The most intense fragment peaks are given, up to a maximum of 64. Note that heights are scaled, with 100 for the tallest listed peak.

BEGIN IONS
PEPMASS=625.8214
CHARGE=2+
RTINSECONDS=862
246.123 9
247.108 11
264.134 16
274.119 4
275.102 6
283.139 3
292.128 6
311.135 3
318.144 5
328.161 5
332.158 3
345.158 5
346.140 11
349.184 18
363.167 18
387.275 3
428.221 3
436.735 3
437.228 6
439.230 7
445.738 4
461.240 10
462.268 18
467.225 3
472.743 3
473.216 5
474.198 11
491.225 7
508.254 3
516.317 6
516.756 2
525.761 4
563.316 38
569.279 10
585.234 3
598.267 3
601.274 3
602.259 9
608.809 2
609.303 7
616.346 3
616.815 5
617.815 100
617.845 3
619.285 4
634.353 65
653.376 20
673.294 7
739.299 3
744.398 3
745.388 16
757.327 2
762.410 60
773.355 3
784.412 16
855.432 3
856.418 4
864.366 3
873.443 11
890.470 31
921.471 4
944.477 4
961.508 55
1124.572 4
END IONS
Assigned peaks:
m/z 387.275: y3+
m/z 516.317: y4+
m/z 653.376: y5+
m/z 784.412: y6+
m/z 921.471: y7+
m/z 461.240: y7++
m/z 525.761: y8++
m/z 569.279: y9++
m/z 467.225: b4+
m/z 598.267: b5+
m/z 864.366: b7+
m/z 516.756: y8-H2O++
m/z 439.230: a4+
m/z 616.815: parent-H2O++
Possible peptides:
* LSEHMHEIVR (good, 90%)
Modified residues: none; Calculated monoisotopic mass: 1249.6237 Da; Mass error: +3.6 ppm; Backbone bonds with an ion: 7 of 9; Precursor neutral mass: 1249.628 Da; Order taken from the database: I8-R10

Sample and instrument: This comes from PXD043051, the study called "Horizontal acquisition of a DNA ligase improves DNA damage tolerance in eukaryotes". Sampled organism(s): Adineta vaga. Sample conditions: material: whole animal soluble protein extract. Cleavage enzyme: trypsin. The spectra were recorded on timsTOF Pro.